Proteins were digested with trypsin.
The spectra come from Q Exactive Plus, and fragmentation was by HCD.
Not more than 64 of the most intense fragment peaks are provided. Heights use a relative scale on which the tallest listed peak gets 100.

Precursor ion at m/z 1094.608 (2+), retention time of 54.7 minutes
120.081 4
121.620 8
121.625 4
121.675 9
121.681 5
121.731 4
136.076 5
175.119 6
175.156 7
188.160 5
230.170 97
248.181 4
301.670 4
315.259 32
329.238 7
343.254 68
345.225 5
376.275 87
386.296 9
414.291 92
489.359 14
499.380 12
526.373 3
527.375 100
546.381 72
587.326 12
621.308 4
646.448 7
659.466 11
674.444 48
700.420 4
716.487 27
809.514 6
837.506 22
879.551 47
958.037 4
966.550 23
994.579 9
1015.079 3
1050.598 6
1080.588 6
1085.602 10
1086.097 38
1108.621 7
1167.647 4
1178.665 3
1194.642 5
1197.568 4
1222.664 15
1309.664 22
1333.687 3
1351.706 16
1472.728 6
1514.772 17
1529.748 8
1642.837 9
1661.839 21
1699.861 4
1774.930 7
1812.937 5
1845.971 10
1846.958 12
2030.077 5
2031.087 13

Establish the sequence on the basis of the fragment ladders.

Precursor (2+) at m/z 1094.608: neutral mass 2187.201 Da.

y series, reading in from the C-terminus, initial value water plus a proton (19.018):
y1 376.275: +357.257 = K(+229.16)
y2 489.359: +113.084 = L/I
y3 546.381: +57.022 = G
y4 659.466: +113.085 = L/I
y5 716.487: +57.021 = G
y6 879.551: +163.064 = Y
y7 994.579: +115.028 = D
y8 1108.621: +114.042 = N
y9 1222.664: +114.043 = N
y10 1351.706: +129.042 = E
y11 1514.772: +163.066 = Y
y12 1661.839: +147.067 = F
y13 1774.930: +113.091 = L/I
y14 1845.971: +71.041 = A
Intact peptide (MH+) less the final y ion: 342.24 = L/I with the terminal +229.16

Start at 1.007 (a proton) and follow the b series from the N-terminus:
b1 343.254: +342.247 = L/I with the terminal +229.16
b2 414.291: +71.037 = A
b3 527.375: +113.084 = L/I
b4 674.444: +147.069 = F
b5 837.506: +163.062 = Y
b6 966.550: +129.044 = E
b7 1080.588: +114.038 = N
b8 1194.642: +114.054 = N
b9 1309.664: +115.022 = D
b10 1472.728: +163.064 = Y
b11 1529.748: +57.020 = G
b12 1642.837: +113.089 = L/I
b13 1699.861: +57.024 = G
b14 1812.937: +113.076 = L/I
From the final b ion to the full peptide (MH+, water subtracted): 357.26 = K(+229.16)

The sequence assigned to this spectrum is (tmt)-IAIFYENNDYGIGLK(tmt), and its computed mass is 2187.198 Da. These steps cannot tell L from I.

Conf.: confident, 99%
Assignments: 527.38 b3; 230.17 intact tag; 414.29 b2; 376.28 y1; 546.38 y3; 343.25 b1; 674.44 b4; 879.55 y6; 1086.10 prec-NH3 2+; 315.26 a1; 716.49 y5; 966.55 b6; 1309.66 b9; 837.51 b5; 1661.84 y12; 1514.77 y11; 1351.71 y10; 1222.66 y9; 489.36 y2; 499.38 a3; 659.47 y4; 1845.97 y14; 1085.60 prec-H2O 2+; 994.58 y7; 1642.84 b12; 386.30 a2; 1529.75 b11; 1774.93 y13; 1108.62 y8; 646.45 a4; 1080.59 b7; 1472.73 b10; 809.51 a5; 136.08 imm Y; 1812.94 b14; 1194.64 b8; 1699.86 b13; 120.08 imm F; 1333.69 y10-H2O